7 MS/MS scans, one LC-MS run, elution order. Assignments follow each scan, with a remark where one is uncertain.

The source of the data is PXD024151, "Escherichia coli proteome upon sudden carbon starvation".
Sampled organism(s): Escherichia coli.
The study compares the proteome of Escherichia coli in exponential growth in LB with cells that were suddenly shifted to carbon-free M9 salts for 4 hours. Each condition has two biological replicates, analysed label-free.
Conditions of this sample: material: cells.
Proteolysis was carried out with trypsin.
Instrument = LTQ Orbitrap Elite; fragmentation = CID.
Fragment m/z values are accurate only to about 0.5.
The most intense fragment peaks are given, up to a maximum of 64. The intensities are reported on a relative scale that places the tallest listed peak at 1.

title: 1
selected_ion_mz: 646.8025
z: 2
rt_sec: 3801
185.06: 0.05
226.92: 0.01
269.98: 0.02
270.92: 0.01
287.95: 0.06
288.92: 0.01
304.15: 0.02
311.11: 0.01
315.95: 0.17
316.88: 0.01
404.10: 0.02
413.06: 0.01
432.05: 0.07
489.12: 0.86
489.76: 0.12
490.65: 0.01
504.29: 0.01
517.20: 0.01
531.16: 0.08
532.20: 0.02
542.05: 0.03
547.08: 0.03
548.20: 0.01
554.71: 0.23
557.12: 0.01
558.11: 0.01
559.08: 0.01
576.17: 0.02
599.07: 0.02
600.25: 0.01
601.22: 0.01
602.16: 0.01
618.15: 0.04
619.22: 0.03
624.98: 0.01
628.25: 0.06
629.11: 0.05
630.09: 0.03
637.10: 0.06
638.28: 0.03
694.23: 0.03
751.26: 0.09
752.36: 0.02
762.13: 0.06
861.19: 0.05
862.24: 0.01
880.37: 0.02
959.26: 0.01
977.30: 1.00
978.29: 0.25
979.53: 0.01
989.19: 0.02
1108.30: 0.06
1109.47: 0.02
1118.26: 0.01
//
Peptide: (+26.02)-SAMPEGYVQER
Estimated confidence: 0.85
Competing matches: -
Bonds covered: 6 of 10; Protein: Green fluorescent protein (GFP, P42212)
Fragment annotation: {"185.06": "b2", "287.95": "a3", "315.95": "b3", "432.05": "y3", "489.12": "y8++", "531.16": "y4", "532.20": "y4 iso1", "542.05": "b5", "554.71": "y9++", "599.07": "b6", "694.23": "y5", "751.26": "y6", "752.36": "y6 iso1", "762.13": "b7", "861.19": "b8", "977.30": "y8", "978.29": "y8 iso1", "1108.30": "y9", "1109.47": "y9 iso1"}

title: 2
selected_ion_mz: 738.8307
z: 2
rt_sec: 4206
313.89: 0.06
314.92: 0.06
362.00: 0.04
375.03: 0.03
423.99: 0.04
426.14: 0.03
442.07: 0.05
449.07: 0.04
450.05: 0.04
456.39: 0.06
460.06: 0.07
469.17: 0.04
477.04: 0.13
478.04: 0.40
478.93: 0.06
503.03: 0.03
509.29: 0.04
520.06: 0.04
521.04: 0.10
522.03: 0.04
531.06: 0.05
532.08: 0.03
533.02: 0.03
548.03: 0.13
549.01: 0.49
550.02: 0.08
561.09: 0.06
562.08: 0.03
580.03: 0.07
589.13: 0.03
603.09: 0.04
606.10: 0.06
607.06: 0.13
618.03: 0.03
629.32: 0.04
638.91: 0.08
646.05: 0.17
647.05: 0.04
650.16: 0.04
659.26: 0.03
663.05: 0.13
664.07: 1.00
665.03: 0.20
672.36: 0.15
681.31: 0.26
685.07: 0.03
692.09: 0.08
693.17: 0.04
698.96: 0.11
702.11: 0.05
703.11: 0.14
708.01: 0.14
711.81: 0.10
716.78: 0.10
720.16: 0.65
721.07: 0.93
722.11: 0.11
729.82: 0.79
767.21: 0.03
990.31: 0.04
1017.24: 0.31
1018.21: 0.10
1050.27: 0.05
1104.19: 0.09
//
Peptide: AETASPEVMADCPR
Estimated confidence: 0.95
Competing matches: -
Bonds covered: 5 of 13; Protein: Quinoprotein glucose dehydrogenase (gcd, P15877)
Fragment annotation: {"375.03": "y3", "442.07": "b5-H2O", "460.06": "b5", "509.29": "y9++", "561.09": "y5", "638.91": "y12++", "692.09": "y6", "693.17": "y6 iso1", "729.82": "precursor-H2O++", "767.21": "b8-H2O", "1017.24": "y9", "1018.21": "y9 iso1"}

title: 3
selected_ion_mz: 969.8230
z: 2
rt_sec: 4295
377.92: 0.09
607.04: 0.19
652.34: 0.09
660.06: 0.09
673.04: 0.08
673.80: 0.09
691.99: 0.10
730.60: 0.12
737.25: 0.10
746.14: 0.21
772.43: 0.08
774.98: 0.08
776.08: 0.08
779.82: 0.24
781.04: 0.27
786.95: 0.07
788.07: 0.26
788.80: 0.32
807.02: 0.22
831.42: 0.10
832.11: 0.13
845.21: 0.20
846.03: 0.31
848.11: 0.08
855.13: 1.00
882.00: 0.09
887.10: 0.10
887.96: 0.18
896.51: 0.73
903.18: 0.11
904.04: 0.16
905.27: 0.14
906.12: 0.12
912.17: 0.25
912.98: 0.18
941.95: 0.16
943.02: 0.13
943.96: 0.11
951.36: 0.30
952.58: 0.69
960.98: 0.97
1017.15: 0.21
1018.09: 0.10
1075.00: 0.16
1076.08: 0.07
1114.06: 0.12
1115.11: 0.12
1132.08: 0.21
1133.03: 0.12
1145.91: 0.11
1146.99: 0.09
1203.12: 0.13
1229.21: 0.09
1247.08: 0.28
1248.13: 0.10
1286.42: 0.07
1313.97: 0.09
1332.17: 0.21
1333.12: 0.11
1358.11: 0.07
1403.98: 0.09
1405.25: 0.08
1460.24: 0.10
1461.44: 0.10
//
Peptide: DDFANETADDAEAGDSEE and a calcium ion in place of two protons (+37.947 Da), position not fixed by the fragments
Estimated confidence: 0.90
Competing matches: -
Protein: Small ribosomal subunit protein bS6 (rpsF, P0A4D1)
Fragment annotation: {"377.92": "b3", "607.04": "y6", "691.99": "b6", "774.98": "b7-H2O", "776.08": "b7-NH3", "807.02": "y8", "846.03": "b8-H2O", "904.04": "y9-H2O", "960.98": "precursor-H2O++", "1017.15": "b9", "1018.09": "b9 iso1", "1075.00": "y10", "1076.08": "y10 iso1", "1114.06": "b10-H2O", "1115.11": "b10-NH3", "1132.08": "b10", "1133.03": "b10 iso1", "1145.91": "y11", "1146.99": "y11 iso1", "1203.12": "b11", "1229.21": "y12-H2O", "1247.08": "y12", "1248.13": "y12 iso1", "1332.17": "b12", "1333.12": "b12 iso1", "1358.11": "y13-H2O", "1460.24": "b14", "1461.44": "b14 iso1"}

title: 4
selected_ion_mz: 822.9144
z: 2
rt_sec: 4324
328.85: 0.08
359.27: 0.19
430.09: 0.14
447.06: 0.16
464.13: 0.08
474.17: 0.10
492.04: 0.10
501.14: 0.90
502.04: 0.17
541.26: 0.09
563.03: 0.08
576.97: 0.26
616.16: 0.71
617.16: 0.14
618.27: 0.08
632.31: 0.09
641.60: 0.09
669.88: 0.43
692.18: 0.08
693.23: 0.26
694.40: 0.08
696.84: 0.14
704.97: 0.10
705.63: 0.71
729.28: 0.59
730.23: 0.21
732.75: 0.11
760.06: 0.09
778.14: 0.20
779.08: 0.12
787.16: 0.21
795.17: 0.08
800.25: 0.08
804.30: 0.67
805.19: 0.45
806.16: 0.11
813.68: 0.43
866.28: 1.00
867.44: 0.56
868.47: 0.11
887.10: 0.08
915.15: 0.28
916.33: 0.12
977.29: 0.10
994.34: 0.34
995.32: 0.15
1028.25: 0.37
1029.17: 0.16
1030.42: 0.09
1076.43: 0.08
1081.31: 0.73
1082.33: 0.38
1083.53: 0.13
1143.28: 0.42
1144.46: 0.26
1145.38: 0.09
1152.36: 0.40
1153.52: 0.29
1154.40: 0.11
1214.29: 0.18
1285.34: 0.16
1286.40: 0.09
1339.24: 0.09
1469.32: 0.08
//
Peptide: AYAGEASQHLDAALAR with an M+1 precursor
Estimated confidence: 0.99
Competing matches: -
Bonds covered: 11 of 15; Protein: Fe(2+) transporter FeoB (feoB, Q8XED4)
Fragment annotation: {"430.09": "y4", "492.04": "b5", "501.14": "y5", "502.04": "y5 iso1", "541.26": "y10++", "563.03": "b6", "616.16": "y6", "617.16": "y6 iso1", "669.88": "y13++", "705.63": "y14++", "729.28": "y7", "730.23": "y7 iso1", "760.06": "b8-H2O", "778.14": "b8", "779.08": "b8 iso1", "813.68": "precursor-H2O++", "866.28": "y8", "867.44": "y8 iso1", "915.15": "b9", "916.33": "b9 iso1", "977.29": "y9-NH3", "994.34": "y9", "995.32": "y9 iso1", "1028.25": "b10", "1029.17": "b10 iso1", "1081.31": "y10", "1082.33": "y10 iso1", "1143.28": "b11", "1144.46": "b11 iso1", "1152.36": "y11", "1153.52": "y11 iso1", "1214.29": "b12", "1285.34": "b13", "1286.40": "b13 iso1"}

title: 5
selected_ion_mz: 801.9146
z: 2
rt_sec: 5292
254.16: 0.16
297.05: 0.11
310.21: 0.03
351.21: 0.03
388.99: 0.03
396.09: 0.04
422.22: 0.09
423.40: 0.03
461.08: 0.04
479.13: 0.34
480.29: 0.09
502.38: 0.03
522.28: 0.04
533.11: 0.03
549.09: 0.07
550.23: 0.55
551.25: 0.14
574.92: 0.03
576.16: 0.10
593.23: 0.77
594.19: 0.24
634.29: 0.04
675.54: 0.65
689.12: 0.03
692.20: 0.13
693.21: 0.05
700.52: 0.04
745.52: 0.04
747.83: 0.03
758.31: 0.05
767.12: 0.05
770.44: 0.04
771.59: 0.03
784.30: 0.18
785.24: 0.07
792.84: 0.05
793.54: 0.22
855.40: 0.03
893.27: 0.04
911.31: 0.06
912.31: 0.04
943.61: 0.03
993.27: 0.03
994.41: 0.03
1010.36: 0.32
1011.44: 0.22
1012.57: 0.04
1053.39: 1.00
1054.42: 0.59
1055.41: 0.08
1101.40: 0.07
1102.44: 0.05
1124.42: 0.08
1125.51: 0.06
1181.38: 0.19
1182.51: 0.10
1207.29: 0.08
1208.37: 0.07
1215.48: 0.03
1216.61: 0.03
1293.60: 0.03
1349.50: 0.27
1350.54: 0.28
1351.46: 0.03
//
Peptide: (+26.02)-INPAGAPTYVPGEYK
Estimated confidence: 0.80
Competing matches: -
Fragment annotation: {"254.16": "b2", "310.21": "y2", "351.21": "b3", "422.22": "b4", "423.40": "b4 iso1", "461.08": "b5-H2O", "479.13": "b5", "480.29": "b5 iso1", "522.28": "a6", "533.11": "b6-NH3", "550.23": "b6", "551.25": "b6 iso1", "576.16": "y5-NH3", "593.23": "y5", "594.19": "y5 iso1", "675.54": "y13++", "692.20": "y6", "693.21": "y6 iso1", "792.84": "precursor-H2O++", "855.40": "y7", "893.27": "b9-H2O", "911.31": "b9", "912.31": "b9 iso1", "993.27": "b10-NH3", "1010.36": "b10", "1011.44": "b10 iso1", "1053.39": "y9", "1054.42": "y9 iso1", "1124.42": "y10", "1125.51": "y10 iso1", "1181.38": "y11", "1182.51": "y11 iso1", "1293.60": "b13", "1349.50": "y13", "1350.54": "y13 iso1"}

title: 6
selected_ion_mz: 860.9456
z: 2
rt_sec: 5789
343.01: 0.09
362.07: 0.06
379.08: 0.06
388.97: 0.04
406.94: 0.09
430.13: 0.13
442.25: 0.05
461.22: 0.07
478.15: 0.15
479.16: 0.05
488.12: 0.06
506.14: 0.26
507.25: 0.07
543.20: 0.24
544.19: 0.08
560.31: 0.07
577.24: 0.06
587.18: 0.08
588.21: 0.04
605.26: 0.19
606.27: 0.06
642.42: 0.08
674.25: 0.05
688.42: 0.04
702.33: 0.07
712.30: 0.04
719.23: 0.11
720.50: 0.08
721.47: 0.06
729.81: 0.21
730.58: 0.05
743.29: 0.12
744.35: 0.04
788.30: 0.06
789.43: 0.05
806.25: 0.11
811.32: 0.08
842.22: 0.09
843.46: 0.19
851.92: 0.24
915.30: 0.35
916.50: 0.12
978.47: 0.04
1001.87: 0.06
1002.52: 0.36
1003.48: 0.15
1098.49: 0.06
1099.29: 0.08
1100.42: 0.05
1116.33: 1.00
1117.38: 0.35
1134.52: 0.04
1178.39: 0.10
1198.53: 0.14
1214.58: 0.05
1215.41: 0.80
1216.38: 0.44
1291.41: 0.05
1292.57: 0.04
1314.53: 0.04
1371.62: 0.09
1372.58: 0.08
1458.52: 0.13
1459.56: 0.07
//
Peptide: VYSGVVNSGDTVLN(-17.03)SVK
Estimated confidence: 0.70
Competing matches: -
Fragment annotation: {"379.08": "a4", "388.97": "b4-H2O", "406.94": "b4", "430.13": "y4", "478.15": "a5", "488.12": "b5-H2O", "506.14": "b5", "507.25": "b5 iso1", "543.20": "y5", "544.19": "y5 iso1", "577.24": "a6", "587.18": "b6-H2O", "588.21": "b6-H2O iso1", "605.26": "b6", "606.27": "b6 iso1", "702.33": "b7-NH3", "719.23": "b7", "729.81": "y15++", "743.29": "y7", "744.35": "y7 iso1", "788.30": "b8-H2O", "806.25": "b8", "811.32": "y16++", "851.92": "precursor-H2O++", "915.30": "y9", "916.50": "y9 iso1", "1002.52": "y10", "1003.48": "y10 iso1", "1098.49": "y11-H2O", "1099.29": "y11-NH3", "1100.42": "y11-NH3 iso1", "1116.33": "y11", "1117.38": "y11 iso1", "1178.39": "b12", "1198.53": "y12-NH3", "1215.41": "y12", "1216.38": "y12 iso1", "1291.41": "b13", "1292.57": "b13 iso1", "1314.53": "y13", "1371.62": "y14", "1372.58": "y14 iso1", "1458.52": "y15 or b15-NH3"}

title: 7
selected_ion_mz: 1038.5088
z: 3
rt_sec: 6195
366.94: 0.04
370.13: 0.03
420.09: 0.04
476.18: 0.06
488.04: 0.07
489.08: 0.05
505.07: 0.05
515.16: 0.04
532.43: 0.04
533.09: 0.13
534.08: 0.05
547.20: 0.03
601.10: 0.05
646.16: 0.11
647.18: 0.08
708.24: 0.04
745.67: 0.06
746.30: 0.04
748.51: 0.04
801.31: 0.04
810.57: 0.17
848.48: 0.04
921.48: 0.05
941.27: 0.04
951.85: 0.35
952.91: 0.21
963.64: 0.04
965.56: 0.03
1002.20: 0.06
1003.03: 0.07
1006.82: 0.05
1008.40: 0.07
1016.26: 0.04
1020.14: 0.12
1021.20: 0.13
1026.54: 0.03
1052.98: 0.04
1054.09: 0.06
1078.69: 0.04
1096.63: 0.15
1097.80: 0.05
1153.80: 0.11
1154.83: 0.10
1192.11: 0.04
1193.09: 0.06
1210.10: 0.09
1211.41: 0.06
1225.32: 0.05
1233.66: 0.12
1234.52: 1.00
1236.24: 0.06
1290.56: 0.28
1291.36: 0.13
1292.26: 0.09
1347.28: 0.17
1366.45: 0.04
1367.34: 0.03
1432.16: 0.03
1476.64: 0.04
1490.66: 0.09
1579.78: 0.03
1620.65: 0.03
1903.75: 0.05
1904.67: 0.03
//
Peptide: AYGGALIC(+57.02)DSTTPSVEPSVEDKSALNTAMK with an M+1 precursor
Estimated confidence: 0.90
Competing matches: -
Bonds covered: 9 of 29; Protein: Putative aga operon transcriptional repressor (agaR, P0ACK4)
Fragment annotation: {"420.09": "b5", "515.16": "b6-H2O", "533.09": "b6", "534.08": "b6 iso1", "547.20": "y5-NH3", "646.16": "b7", "801.31": "y15-H2O++", "810.57": "y15++", "951.85": "y18++", "1008.40": "b10", "1052.98": "y20++", "1096.63": "y21++", "1153.80": "y22++", "1234.52": "y23++", "1290.56": "y24++", "1347.28": "y25++", "1366.45": "a14", "1490.66": "y14"}